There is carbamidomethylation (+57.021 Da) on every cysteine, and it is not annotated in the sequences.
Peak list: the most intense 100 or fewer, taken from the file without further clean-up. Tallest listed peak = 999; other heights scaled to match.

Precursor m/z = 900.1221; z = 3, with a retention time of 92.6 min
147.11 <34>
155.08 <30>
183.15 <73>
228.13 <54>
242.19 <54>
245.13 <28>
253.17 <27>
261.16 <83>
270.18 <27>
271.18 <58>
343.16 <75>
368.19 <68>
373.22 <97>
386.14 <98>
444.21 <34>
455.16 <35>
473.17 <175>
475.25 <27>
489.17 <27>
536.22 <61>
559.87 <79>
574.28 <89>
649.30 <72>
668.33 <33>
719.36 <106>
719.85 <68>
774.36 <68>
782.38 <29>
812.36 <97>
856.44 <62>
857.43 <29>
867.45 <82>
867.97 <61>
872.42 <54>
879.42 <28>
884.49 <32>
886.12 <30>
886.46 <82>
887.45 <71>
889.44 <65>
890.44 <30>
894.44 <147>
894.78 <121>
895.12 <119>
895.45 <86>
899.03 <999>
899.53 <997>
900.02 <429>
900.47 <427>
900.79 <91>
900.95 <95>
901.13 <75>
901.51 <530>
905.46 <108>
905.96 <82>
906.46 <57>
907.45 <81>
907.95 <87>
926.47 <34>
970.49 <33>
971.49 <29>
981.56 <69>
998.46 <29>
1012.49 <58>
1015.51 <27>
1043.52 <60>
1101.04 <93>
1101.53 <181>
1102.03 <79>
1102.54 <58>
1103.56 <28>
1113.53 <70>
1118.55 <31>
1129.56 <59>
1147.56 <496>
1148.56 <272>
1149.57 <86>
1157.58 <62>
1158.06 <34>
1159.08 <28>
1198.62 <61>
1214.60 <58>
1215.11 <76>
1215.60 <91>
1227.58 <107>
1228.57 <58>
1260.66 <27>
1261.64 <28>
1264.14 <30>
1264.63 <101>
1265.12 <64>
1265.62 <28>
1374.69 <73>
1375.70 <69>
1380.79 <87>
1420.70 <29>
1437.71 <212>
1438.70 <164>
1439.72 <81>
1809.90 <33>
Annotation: y1+ 147.11; b2-H2O+ 253.17; y2+ 261.16; b2+ 271.18; int. NID 343.16; b3-NH3+ 368.19; int. PFK 373.22; y4+ 536.22; y5+ 649.30; y12++ 719.36; y6+ 812.36; b7-NH3+ 872.42; b15++ 887.45; b7+ 889.44; precursor-NH3+++ 894.44; precursor-NH3+++ M+1 894.78; precursor-NH3+++ M+2 895.12; precursor-NH3+++ M+3 895.45; y15++ 905.46; y15++ M+1 905.96; y15++ M+2 906.46; y8+ 1012.49; y17++ 1043.52; y18++ 1101.04; y9+ 1113.53; y19++ 1157.58; y20++ 1214.60; y10+ 1227.58; b10+ 1261.64; y21++ 1264.14; y12-NH3+ 1420.70; y12+ 1437.71; y12+ M+1 1438.70; y12+ M+2 1439.72; y15+ 1809.90
Peptide call: [+43.0058]-KVNIDFEPFKPINTSLYLCDNK - firm
PTMs: carbamylation on the N-terminus
Formula: C122H188N30O37S
Error: -1.0 ppm
Explained intensity: 27%
Protein's organism: Homo sapiens
Residues whose order the peaks leave open: F6-E7, P8-K10, P11-I12, C19-D20

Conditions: The analysed material came from Homo sapiens. Sample conditions: strain: NB4; material: cells; medium: RPMI-1640; method: label-free nanoLC-MS/MS, Q Exactive, Top10 HCD. Digestion enzyme: trypsin. Spectra were acquired by HCD fragmentation.